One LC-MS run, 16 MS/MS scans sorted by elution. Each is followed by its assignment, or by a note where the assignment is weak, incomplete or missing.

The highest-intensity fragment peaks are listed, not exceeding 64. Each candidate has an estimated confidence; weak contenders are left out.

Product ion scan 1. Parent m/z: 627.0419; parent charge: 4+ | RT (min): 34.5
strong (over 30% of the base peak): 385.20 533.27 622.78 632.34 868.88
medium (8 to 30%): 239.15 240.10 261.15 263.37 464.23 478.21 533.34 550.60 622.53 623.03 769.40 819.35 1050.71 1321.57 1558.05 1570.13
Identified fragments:
ion	m/z
b2-H2O	239.15
y3	261.15
y8 2+	385.20
y14 3+	464.23
y6	533.27
prec-H2O 4+	622.53
prec-NH3 4+	622.78
prec-NH3 4+ M+1	623.03
y7	632.34
y8	769.40
b16 2+	819.35
b17 2+	868.88
Best hit: KQQENNN[+0.9840]GGGSHSSPNVHVGSQGGK
Match confidence: 0.55
Other candidates: KQQENN[+0.9840]NGGGSHSSPNVHVGSQGGK [0.10]; KQQEN[+0.9840]NNGGGSHSSPNVHVGSQGGK [0.10]; KQQENNNGGGSHSSPN[+0.9840]VHVGSQGGK [0.05]; none of these [0.20]

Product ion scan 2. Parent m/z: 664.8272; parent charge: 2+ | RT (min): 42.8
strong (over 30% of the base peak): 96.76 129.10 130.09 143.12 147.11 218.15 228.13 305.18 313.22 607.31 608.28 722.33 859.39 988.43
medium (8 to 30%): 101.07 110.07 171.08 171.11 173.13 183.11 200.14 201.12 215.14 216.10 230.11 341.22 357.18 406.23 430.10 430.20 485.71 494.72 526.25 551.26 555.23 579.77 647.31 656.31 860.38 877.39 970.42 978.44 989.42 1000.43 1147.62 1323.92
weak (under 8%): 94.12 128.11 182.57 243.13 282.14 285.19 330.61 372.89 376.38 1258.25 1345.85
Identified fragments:
ion	m/z
imm(H)	110.07
y1-H2O	129.10
y1-NH3	130.09
a2	143.12
y1	147.11
b2	171.11
a3	200.14
y2-NH3	201.12
int(IQ[+0.9840]-CO)	215.14
y2	218.15
b3	228.13
int(IQ[+0.9840])	243.13
y3	305.18
a4	313.22
b4	341.22
int(GGIQ[+0.9840])	357.18
y4	406.23
y8 2+	430.20
y9-H2O 2+	485.71
y9 2+	494.72
y10 2+	551.26
y11 2+	579.77
y6	607.31
y12 2+	608.28
prec-NH3 2+	656.31
y7	722.33
y8	859.39
y9-H2O	970.42
y9	988.43
Best hit: LGGIQ[+0.9840]HDNSTSAK
Match confidence: 0.99

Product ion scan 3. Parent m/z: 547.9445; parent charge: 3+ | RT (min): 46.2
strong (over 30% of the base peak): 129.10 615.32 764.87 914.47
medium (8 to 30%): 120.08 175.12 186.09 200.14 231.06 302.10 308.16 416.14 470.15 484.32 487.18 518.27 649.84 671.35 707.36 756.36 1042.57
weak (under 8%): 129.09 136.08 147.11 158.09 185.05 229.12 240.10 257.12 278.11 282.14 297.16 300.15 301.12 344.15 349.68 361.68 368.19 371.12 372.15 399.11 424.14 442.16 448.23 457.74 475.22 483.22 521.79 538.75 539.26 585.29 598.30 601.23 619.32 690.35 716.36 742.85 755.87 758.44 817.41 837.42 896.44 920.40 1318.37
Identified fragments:
ion	m/z
y1-NH3	158.09
y1	175.12
int(AN)	186.09
int(AK)	200.14
b2	229.12
int(N[+0.9840]D)	231.06
int(QQ)	257.12
int(PTT-H2O)	282.14
int(PTT)	300.15
int(DAN)	301.12
int(N[+0.9840]DA)	302.10
y5 2+	308.16
b3	344.15
y6-H2O 2+	349.68
int(DANA)	372.15
int(N[+0.9840]DAN)	416.14
y8 2+	457.74
y4	518.27
y9 2+	521.79
y5-NH3	598.30
y5	615.32
y12 2+	649.84
y13 2+	707.36
y6	716.36
y14-H2O 2+	755.87
y14-NH3 2+	756.36
y14 2+	764.87
y7	817.41
y8	914.47
y9	1042.57
Best hit: IN[+0.9840]DANAKPTTPSQQR
Match confidence: 0.99

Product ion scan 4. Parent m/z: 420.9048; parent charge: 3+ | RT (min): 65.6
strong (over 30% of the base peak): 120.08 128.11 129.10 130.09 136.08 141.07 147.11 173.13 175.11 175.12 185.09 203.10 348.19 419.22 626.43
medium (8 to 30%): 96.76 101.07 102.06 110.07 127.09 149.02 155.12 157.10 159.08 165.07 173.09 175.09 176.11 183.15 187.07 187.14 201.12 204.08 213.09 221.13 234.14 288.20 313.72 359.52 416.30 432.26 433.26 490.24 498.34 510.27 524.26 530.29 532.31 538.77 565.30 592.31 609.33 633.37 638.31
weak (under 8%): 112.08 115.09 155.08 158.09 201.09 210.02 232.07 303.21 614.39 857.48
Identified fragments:
ion	m/z
y1-H2O	129.10
y1-NH3	130.09
y1	147.11
a2	175.09
y2	234.14
y4	348.19
y5	419.22
y6	532.31
Best hit: AMKPTVTIAGGSK
Match confidence: 0.90

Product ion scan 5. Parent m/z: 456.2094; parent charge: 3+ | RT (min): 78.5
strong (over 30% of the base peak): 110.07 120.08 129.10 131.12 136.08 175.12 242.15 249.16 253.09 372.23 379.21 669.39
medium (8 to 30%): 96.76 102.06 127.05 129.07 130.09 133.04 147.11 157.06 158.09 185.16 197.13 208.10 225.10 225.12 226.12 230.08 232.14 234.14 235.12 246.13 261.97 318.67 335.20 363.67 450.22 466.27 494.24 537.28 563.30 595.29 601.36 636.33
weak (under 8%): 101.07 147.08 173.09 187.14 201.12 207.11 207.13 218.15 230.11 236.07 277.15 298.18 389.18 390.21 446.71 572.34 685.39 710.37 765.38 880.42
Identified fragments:
ion	m/z
imm(H)	110.07
imm(F)	120.08
b2 2+	127.05
y1-NH3	158.09
y1	175.12
a2	225.10
y2	232.14
b2	253.09
y3	379.21
y4	494.24
y5	595.29
y7	765.38
y8	880.42
Best hit: DHPHN[+0.9840]GLTDFGR
Match confidence: 0.98

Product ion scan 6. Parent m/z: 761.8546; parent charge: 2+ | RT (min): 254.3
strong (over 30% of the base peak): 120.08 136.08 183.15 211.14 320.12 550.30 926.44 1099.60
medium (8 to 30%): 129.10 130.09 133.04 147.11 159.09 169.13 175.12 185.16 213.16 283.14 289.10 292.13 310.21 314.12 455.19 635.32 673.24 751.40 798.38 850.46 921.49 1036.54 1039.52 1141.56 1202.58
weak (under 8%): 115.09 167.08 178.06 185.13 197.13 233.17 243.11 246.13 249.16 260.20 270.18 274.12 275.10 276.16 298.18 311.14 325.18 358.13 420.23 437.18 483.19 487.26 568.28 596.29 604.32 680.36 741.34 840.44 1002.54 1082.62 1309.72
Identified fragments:
ion	m/z
y1-H2O	129.10
y1-NH3	130.09
imm(C(cam))	133.04
imm(Y)	136.08
y1	147.11
y2	276.16
b3	314.12
y10-H2O 2+	596.29
b6	673.24
y5	680.36
y6	751.40
y7	850.46
y8	921.49
Best hit: C[+39.9949]AVC[+57.0215]QAVAYQLEK
Match confidence: 0.70
Other candidates: none of these [0.30]

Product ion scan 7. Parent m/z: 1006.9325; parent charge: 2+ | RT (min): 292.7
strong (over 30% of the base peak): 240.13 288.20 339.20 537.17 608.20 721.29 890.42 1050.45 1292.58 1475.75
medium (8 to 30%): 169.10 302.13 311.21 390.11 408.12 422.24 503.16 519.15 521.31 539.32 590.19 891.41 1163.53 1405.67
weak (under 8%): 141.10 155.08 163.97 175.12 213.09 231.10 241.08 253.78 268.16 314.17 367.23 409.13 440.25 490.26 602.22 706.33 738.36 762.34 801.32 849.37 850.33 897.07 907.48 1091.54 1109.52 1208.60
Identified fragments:
ion	m/z
y1	175.12
int(TE-H2O)	213.09
int(TE)	231.10
y2	288.20
int(TEA)	302.13
int(EAI)	314.17
b3-H2O	390.11
b3	408.12
y4	490.26
b4-H2O	519.15
b4	537.17
b5-H2O	590.19
b5	608.20
y6	706.33
b6	721.29
b7	850.33
y8	890.42
y9	1050.45
y10	1163.53
y11	1292.58
y12	1405.67
Best hit: C[+39.9949]YTEAIELC[+57.0215]PSSESDIR
Match confidence: 0.70
Other candidates: none of these [0.30]

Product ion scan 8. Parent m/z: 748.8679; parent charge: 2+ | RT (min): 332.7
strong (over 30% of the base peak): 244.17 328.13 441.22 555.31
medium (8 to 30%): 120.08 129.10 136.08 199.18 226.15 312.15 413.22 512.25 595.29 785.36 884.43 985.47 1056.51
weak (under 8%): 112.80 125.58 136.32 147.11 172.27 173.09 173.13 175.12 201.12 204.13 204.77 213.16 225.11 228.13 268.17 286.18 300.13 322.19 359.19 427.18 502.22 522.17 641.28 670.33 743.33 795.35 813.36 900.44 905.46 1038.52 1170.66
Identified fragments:
ion	m/z
y1-H2O	129.10
y1	147.11
int(AT)	173.09
int(TV-CO)	173.13
int(TV)	201.12
y2-H2O	226.15
y2	244.17
int(LAT)	286.18
a3	300.13
int(DPV)	312.15
b3	328.13
y3	359.19
a4	413.22
int(VDDP)	427.18
b4	441.22
b5	512.25
y5	555.31
b6-H2O	595.29
y6	670.33
y7	785.36
y8	884.43
y9	985.47
y10-H2O	1038.52
y10	1056.51
Best hit: C[+39.9949]LALATVDDPVDPK
Match confidence: 0.70
Other candidates: none of these [0.30]

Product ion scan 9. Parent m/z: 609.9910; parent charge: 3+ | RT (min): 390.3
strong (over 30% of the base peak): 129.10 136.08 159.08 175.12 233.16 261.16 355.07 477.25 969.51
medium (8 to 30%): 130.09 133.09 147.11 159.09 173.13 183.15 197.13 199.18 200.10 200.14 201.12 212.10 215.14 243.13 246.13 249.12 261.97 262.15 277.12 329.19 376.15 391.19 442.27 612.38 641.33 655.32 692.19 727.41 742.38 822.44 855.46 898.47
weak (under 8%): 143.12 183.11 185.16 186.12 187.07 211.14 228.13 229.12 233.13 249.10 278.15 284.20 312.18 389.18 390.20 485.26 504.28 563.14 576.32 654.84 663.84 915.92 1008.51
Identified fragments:
ion	m/z
y1	175.12
a2	233.16
b2	261.16
y2	262.15
b3	390.20
y3	391.19
y8 2+	485.26
y4	504.28
y5	641.33
y11-NH3 2+	654.84
y6	742.38
y7	855.46
y8	969.51
Best hit: IFEIENINLTHIESR
Match confidence: 0.99

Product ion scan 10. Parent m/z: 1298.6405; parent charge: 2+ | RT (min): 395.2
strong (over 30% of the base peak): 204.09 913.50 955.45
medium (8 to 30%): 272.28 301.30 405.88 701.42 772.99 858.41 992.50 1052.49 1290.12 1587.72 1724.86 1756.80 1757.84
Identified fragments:
ion	m/z
y7	701.42
y9	913.50
y18 2+	992.50
prec-NH3 2+	1290.12
y14	1587.72
y16	1757.84
Best hit: LANAGADIIGIN[+0.9840]C[+57.0215]HFDPDATLAGIR
Match confidence: 0.55
Other candidates: none of these [0.45]

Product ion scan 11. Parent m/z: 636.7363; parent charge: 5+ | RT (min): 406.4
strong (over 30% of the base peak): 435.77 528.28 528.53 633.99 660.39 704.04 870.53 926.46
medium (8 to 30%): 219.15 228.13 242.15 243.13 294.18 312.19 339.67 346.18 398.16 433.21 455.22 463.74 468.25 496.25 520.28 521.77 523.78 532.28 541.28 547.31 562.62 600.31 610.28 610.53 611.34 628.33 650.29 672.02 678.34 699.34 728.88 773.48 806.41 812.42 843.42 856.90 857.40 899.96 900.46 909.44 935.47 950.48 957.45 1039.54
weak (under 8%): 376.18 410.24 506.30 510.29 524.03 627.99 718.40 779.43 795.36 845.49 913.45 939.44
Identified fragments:
ion	m/z
y4	346.18
y5	433.21
y11 2+	521.77
y6	532.28
b15 2+	856.90
b15 2+ M+1	857.40
b8	900.46
b16 2+	913.45
Best hit: ITEELKDAHEGNIFDLVVLPNGEIVSGGGR via the M+1 peak
Match confidence: 0.60
Other candidates: none of these [0.40]

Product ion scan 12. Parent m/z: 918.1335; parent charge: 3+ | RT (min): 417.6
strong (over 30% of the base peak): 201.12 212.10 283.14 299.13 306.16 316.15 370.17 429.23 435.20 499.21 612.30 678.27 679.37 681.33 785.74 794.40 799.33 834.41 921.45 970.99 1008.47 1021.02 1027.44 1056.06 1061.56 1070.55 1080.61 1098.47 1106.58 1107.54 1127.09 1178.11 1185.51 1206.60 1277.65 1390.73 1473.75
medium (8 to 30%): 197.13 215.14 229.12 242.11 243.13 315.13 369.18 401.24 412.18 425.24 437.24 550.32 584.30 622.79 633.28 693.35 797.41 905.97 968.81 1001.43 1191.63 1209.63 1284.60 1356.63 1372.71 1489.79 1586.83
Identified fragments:
ion	m/z
int(VT)	201.12
int(PN)	212.10
int(EI-CO)	215.14
int(EI)	243.13
int(PNA)	283.14
b3	299.13
y2	306.16
int(NAE)	315.13
y5-H2O 2+	316.15
b4	370.17
int(PNAE)	412.18
y3	435.20
b5	499.21
a6	584.30
b6	612.30
b7-H2O	693.35
b8-H2O	794.40
y7	834.41
y17 2+	905.97
y8	921.45
y9	1008.47
y19 2+	1021.02
y20 2+	1070.55
y10	1107.54
y21 2+	1127.09
y11	1206.60
y12	1277.65
y13-H2O	1372.71
y13	1390.73
y14	1489.79
Best hit: SPNAEIVTEASYVLAVVSSGKVDEMR via the M+1 peak
Match confidence: 0.99

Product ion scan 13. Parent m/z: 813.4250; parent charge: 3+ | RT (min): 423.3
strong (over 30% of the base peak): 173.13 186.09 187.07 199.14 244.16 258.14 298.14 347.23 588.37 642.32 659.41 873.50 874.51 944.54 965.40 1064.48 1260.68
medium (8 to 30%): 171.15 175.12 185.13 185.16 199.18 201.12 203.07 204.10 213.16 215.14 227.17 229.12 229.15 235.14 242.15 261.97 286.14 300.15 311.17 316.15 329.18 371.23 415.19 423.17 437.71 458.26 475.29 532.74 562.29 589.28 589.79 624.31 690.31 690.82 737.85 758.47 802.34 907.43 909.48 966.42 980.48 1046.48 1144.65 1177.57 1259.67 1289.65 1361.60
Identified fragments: none
Best hit: unknown

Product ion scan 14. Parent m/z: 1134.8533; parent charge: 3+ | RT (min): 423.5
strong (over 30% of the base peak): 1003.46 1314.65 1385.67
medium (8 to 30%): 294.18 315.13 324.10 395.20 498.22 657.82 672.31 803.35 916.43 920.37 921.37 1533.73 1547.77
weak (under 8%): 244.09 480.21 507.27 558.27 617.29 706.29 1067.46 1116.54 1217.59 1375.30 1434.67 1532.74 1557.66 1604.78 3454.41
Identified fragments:
ion	m/z
int(EN)	244.09
int(GGEA)	315.13
b2	324.10
y3	395.20
int(PN[+0.9840]GID)	498.22
y4	558.27
y11 2+	657.82
y5	672.31
b6	706.29
y6	803.35
y7	916.43
b8	920.37
b8 M+1	921.37
y8	1003.46
b9	1067.46
y9	1116.54
y10	1217.59
y11	1314.65
y12	1385.67
y13	1532.74
Best hit: YC[+57.0215]PN[+0.9840]GIDVFFENVGGEAFAPTLSLMNYYGR
Match confidence: 0.90

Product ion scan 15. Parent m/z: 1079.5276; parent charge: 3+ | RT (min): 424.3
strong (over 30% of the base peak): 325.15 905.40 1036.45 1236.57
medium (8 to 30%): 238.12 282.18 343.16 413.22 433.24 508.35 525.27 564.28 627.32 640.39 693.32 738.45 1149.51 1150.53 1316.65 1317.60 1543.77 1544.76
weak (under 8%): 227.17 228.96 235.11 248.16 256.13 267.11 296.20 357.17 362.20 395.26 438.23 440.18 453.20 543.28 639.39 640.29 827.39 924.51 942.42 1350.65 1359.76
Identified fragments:
ion	m/z
b2	227.17
int(PTG-H2O)	238.12
y2	248.16
int(PTG)	256.13
int(LPA)	282.18
int(PTGS)	343.16
y3	362.20
b4	395.26
int(PALM)	413.22
y4	433.24
y8 2+	453.20
b5	508.35
int(PTGSIS)	543.28
y5	564.28
b6	639.39
b6 M+1	640.39
y6	693.32
b7	738.45
y8	905.40
b9	924.51
y9	1036.45
y10	1149.51
y11	1236.57
b14	1543.77
Best hit: LLPALMVDAEDFLDPTGSISIMPDEMANTK via the M+2 peak
Match confidence: 0.99

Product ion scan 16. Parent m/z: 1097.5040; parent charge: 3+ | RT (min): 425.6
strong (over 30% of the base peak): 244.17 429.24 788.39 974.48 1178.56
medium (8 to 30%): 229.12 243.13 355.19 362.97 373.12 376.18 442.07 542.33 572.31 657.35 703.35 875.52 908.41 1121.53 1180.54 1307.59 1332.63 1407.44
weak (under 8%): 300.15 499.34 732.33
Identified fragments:
ion	m/z
b2	229.12
int(EL)	243.13
y2	244.17
int(GEL)	300.15
y3-NH3	355.19
b3	376.18
y4	429.24
y5	542.33
b5	572.31
y6	657.35
b6	703.35
y7	788.39
y8	974.48
y9	1121.53
y10	1178.56
y11	1307.59
b12	1332.63
Best hit: EVFPVMSQN[+0.9840]GELFC[+57.0215]TELEGFWMDIGQPK via the M+1 peak
Match confidence: 0.80
Other candidates: EVFPVMSQNGELFC[+57.0215]TELEGFWMDIGQPK via the M+2 peak [0.05]; none of these [0.15]

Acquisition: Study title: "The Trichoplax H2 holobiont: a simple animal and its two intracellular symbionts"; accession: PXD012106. The biological material was derived from Trichoplax sp. H2. Sample conditions: material: whole animals. The peptides come from proteins digested with trypsin. Which instrument and fragmentation? Q Exactive and HCD.